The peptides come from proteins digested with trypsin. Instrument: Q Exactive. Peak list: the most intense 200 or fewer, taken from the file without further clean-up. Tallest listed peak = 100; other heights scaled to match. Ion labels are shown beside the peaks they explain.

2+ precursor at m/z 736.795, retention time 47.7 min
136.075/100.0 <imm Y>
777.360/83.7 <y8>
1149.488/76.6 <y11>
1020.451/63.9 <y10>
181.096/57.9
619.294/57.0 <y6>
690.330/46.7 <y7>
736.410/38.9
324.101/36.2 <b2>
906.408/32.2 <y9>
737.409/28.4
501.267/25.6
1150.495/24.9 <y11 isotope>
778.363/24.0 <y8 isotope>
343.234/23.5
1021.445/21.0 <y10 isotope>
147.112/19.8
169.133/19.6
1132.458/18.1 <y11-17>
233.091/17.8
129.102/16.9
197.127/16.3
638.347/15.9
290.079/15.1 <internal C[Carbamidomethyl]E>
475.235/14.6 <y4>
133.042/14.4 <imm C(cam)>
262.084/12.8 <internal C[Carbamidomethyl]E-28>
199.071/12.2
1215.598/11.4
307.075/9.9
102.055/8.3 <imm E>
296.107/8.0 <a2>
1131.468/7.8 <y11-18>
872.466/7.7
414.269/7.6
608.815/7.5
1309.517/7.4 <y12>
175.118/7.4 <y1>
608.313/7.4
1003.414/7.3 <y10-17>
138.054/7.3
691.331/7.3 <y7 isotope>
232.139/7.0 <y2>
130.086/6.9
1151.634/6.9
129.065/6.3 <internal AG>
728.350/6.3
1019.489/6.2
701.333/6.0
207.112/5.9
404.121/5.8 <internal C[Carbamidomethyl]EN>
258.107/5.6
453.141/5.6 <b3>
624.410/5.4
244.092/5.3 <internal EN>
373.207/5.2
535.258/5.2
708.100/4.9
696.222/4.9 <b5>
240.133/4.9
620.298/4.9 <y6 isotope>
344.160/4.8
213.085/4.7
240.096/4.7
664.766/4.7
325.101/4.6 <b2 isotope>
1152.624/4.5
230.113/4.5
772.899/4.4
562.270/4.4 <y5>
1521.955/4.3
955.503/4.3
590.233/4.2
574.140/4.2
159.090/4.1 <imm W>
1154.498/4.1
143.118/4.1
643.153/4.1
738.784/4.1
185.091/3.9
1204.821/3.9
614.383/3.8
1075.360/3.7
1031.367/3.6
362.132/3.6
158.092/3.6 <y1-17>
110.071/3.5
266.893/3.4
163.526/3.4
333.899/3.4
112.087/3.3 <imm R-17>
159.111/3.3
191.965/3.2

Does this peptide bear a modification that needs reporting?
Yes, carbamidomethylation on C2.

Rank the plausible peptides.
1) YC[Carbamidomethyl]ENESAGSGWGR, 99%

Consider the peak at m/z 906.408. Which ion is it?
The signal at m/z 906.408 is annotated y9: the last 9 residues (ESAGSGWGR), charge 1+.

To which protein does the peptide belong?
TROVE2 (MEDL_36959, A0A8S3ST50), residues 139 to 151.